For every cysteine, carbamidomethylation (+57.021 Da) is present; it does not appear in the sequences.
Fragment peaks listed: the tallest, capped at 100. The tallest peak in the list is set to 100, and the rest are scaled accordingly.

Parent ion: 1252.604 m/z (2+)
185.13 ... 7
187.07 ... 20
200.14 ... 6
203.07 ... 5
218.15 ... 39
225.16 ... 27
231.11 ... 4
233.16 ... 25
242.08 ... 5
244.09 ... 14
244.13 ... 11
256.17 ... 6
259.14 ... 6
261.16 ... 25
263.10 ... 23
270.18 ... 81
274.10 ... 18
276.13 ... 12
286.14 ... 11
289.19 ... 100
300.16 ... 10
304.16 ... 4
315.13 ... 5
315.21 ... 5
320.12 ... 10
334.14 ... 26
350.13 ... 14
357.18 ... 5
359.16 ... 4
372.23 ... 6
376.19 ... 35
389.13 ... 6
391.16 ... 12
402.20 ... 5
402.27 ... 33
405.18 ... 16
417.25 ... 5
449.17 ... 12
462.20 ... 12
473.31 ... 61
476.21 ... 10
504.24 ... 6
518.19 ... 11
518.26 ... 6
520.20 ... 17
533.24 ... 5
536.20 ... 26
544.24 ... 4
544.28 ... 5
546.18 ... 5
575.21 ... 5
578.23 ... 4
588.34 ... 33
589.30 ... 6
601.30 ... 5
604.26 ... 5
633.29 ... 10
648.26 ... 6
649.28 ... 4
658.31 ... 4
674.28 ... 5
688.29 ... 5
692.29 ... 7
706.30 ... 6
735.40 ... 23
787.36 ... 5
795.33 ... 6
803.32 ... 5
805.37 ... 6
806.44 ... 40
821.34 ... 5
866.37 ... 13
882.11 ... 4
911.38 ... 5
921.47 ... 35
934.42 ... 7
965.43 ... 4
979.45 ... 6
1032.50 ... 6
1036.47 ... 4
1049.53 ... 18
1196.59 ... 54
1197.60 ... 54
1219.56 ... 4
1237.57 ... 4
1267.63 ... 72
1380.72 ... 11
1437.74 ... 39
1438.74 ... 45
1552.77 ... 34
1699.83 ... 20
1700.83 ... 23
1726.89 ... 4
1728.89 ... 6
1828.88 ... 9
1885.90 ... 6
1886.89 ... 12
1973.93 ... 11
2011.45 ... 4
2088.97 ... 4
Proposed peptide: GVLFDSGEFDGLAFQDAFDAIAAK [almost certain, 99%]
Mods: none
Elemental formula: C115H166N26O37
Bonds covered: 19 of 23
Source protein: Leucine--tRNA ligase (leuS, B6EIN2)
Residues: 379-402
Residues whose order the peaks leave open: G1-L3, D5-S6, A23-K24
What each peak is:
m/z 289.19: y3
m/z 270.18: b3
m/z 1267.63: y12
m/z 473.31: y5
m/z 1196.59: y11
m/z 1197.60: y11+i
m/z 1438.74: y14+i
m/z 806.44: y8
m/z 218.15: y2
m/z 1437.74: y14
m/z 921.47: y9
m/z 376.19: internal LFD
m/z 1552.77: y15
m/z 588.34: y6
m/z 402.27: y4
m/z 334.14: internal GEF
m/z 261.16: internal LF
m/z 233.16: internal LF-CO
m/z 735.40: y7
m/z 1700.83: y16+i
m/z 263.10: internal FD
m/z 187.07: internal GE
m/z 1699.83: y16
m/z 1049.53: y10
m/z 274.10: internal SGE
m/z 405.18: internal AFDA
m/z 244.09: internal QD
m/z 350.13: internal FDS
m/z 391.16: internal FQD
m/z 462.20: internal AFQD
m/z 449.17: internal GEFD
m/z 276.13: internal FQ
m/z 1886.89: y18+i
m/z 1380.72: y13
m/z 286.14: internal DGL
m/z 320.12: internal FDG
m/z 300.16: internal DAI
m/z 1828.88: y17
m/z 185.13: internal LA
m/z 934.42: b9-H2O
m/z 1032.50: y10-NH3
m/z 256.17: internal AIA
m/z 389.13: internal DSGE
m/z 200.14: y2-H2O
m/z 1885.90: y18
m/z 805.37: b8
m/z 203.07: internal DS
m/z 417.25: b4
m/z 315.13: internal QDA
m/z 357.18: internal DGLA
m/z 601.30: b6-H2O
m/z 787.36: b8-H2O
m/z 1237.57: b12
m/z 1219.56: b12-H2O

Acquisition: Species: Aliivibrio salmonicida LFI1238. Sample details: strain: LFI1238; medium: minimal medium with 1% beta-chitin as sole carbon source; time: mid-exponential phase. Proteins were cut into peptides with trypsin. Tandem mass spectra were obtained on Q Exactive by means of HCD fragmentation.